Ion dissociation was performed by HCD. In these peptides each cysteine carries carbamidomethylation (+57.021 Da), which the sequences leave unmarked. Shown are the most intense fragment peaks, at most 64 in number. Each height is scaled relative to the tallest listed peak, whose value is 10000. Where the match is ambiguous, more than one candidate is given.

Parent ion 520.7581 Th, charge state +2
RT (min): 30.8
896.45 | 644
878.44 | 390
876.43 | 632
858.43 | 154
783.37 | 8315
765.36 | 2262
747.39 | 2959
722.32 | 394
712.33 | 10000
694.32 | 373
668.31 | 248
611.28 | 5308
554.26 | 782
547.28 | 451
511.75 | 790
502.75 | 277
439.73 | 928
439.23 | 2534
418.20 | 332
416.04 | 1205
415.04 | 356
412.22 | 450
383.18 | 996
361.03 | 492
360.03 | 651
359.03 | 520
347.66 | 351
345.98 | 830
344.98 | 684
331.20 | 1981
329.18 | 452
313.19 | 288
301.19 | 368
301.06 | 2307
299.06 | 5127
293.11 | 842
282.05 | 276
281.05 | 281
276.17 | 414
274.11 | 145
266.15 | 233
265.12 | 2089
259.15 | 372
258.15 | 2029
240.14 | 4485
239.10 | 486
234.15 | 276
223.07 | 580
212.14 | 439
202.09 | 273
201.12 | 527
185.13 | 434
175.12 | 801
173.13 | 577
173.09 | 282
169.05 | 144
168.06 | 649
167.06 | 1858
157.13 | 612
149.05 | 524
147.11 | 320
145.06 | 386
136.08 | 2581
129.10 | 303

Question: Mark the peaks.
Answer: 712.33 = y6, 783.37 = y7, 611.28 = y5, 240.14 = b3-H2O, 136.08 = imm(Y), 439.23 = y3, 765.36 = y7-H2O, 265.12 = internal YT, 258.15 = b3, 383.18 = y7-H2O²⁺, 439.73 = y8-H2O²⁺, 175.12 = y1, 511.75 = prec-H2O²⁺, 554.26 = y4, 896.45 = y8, 157.13 = internal LA-CO, 173.13 = internal SL-CO, 201.12 = internal SL, 329.18 = b4, 412.22 = b5-H2O, 185.13 = internal LA, 276.17 = y2, 878.44 = y8-H2O, 145.06 = b2, 694.32 = y6-H2O, 301.19 = a4, 347.66 = y6-H2O²⁺, 173.09 = internal AT, 274.11 = internal TGD

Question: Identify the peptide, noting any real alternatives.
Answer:
1. GSLATGDYTR - firm, 99%

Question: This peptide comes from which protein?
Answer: Uridine 5'-monophosphate synthase (UMPS, P11172), residues 375 to 384.

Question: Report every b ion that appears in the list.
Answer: b2, b3 and b4.